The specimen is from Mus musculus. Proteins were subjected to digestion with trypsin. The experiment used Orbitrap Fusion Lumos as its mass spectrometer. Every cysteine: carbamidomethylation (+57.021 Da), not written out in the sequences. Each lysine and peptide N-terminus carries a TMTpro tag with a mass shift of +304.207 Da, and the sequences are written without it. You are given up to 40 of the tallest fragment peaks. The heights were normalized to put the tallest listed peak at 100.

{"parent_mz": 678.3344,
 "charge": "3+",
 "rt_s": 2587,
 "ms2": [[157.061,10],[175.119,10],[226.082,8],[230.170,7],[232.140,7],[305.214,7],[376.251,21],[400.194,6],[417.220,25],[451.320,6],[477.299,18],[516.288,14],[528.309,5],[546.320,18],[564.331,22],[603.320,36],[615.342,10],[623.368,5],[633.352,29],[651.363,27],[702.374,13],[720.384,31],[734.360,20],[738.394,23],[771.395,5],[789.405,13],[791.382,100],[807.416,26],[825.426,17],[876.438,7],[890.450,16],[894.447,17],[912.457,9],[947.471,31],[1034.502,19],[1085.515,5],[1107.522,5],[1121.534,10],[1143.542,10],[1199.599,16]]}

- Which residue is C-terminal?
  Arginine (R).

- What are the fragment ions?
  175.119 y1 +R, 232.140 y2 +G, 417.220 y4 +GQ, 516.288 y5 +V, 603.320 y6 +S, 734.360 y7 +M, 791.382 y8 +G, 890.450 y9 +V, 947.471 y10 +G, 1034.502 y11 +S, 1121.534 y12 +S, 376.251 b1 +A, 477.299 b2 +T, 564.331 b3 +S, 651.363 b4 +S, 738.394 b5 +S, 825.426 b6 +S, 912.457 b7 +S, 1143.542 b10 +SSG, 400.194 y4-NH3, 546.320 b3-H2O, 633.352 b4-H2O, 720.384 b5-H2O, 807.416 b6-H2O, 894.447 b7-H2O, 623.368 a4, 305.214 cleaved tag

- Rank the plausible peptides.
  ATSSSSSSSGVGMSVGQGR
How sure: very high, 99%

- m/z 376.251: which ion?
  Ion: b1. m/z: 376.251. Corresponds to the first residue (A), charge 1+.

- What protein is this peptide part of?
  Lamin-B2 (Lmnb2, P21619), residues 395 to 413.

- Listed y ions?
  y1, y2, y4, y5, y6, y7, y8, y9, y10, y11 and y12.

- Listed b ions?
  b1, b2, b3, b4, b5, b6, b7 and b10.